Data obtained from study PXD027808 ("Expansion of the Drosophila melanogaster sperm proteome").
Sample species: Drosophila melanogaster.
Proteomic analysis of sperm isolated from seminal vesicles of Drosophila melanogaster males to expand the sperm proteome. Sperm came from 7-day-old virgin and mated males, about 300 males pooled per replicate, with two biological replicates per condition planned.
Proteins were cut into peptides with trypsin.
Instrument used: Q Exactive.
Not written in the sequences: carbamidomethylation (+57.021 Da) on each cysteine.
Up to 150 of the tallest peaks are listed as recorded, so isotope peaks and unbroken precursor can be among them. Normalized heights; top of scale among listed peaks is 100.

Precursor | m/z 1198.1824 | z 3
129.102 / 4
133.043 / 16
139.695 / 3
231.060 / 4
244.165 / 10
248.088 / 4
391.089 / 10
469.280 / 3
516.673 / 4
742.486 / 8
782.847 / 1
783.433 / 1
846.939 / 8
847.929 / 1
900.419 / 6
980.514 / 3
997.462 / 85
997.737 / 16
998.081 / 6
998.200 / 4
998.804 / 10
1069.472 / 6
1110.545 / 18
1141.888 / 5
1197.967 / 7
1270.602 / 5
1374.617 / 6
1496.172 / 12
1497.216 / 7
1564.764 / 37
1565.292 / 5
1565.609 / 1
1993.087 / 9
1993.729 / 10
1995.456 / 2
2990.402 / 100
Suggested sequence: DDCPDPPQEDCGCSPVAKPQQTPIAECAPQPK (very likely)
PTMs: only the fixed ones | Elemental formula: C147H230N42O55S4 | Calculated monoisotopic mass: 3591.5375 Da | Error: -3.4 ppm | Precursor neutral mass: 3591.525 Da | Order not shown by the fragments: P4-D5, P6-S14, P15-A17, P19-T22, P23-I24, A25-A28, P29-Q30, P31-K32
Peak assignments:
* 129.102 = y1-H2O
* 133.043 = imm(C(cam))
* 231.060 = b2
* 244.165 = y2
* 391.089 = b3
* 469.280 = y4
* 846.939 = y15^2+
* 900.419 = y8
* 980.514 = y18^2+
* 1110.545 = y10
* 1564.764 = y14
* 2990.402 = y27